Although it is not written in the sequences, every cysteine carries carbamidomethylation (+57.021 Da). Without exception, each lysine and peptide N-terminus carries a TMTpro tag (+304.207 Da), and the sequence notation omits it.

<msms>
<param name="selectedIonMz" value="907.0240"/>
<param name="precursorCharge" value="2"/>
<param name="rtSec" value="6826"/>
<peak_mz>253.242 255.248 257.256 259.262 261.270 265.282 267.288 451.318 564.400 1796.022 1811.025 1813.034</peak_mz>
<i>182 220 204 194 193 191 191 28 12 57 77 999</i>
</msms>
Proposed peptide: MLEENTNILK [toss-up]
Peak identities:
451.318	y(1) +K
564.400	y(2) +L
1813.034	parent

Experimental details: Source species: Cricetulus griseus. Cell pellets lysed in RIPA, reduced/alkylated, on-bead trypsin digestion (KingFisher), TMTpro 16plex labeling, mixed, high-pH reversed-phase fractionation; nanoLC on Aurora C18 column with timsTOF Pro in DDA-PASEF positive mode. Sample details: run type: fraction series; strain: CHO-K1 GS; material: cells; extract: tryptic peptides, high pH reversed-phase fraction; fraction: fraction 3. Enzyme: trypsin. Measured on timsTOF Pro.